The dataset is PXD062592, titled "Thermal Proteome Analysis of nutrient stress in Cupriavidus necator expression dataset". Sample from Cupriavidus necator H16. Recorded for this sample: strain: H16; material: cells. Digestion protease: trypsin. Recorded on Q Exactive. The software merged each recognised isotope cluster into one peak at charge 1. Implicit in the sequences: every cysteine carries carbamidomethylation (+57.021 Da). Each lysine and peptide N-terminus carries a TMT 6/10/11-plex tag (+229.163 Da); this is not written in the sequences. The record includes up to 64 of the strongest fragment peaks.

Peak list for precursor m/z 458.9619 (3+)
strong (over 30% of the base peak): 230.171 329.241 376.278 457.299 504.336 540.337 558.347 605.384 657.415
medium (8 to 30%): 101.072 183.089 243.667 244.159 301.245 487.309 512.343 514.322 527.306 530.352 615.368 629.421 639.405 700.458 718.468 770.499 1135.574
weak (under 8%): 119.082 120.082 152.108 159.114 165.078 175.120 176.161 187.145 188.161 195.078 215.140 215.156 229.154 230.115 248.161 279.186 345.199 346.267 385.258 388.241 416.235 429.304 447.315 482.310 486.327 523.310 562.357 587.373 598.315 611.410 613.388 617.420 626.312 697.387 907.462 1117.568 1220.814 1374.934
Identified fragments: y1 at 376.278, y2 at 504.336, y3 at 605.384, y4 at 718.468, b1 at 329.241, b2 at 457.299, b3 at 558.347, b4 at 657.415, b5 at 770.499, y2-H2O at 486.327, y2-NH3 at 487.309, y2-NH3++ at 244.159, y3-H2O at 587.373, y4-H2O at 700.458, b3-H2O at 540.337, b4-H2O at 639.405, a1 at 301.245, a2 at 429.304, a3 at 530.352, a4 at 629.421, internal LT-CO at 187.145, internal LT at 215.140, internal QT at 230.115, imm Q at 101.072, cleaved tag at 230.171
Plausible peptides:
* VQTVLTQK (confidence 0.99)
Monoisotopic mass: 1373.8648 Da | Error: -0.7 ppm | Share of listed intensity explained: 76% | Cleavages seen: 7 of 7 | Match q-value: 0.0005 | Organism: Cupriavidus necator | Observed mass: 1373.864 Da | Residues the ladder does not order: none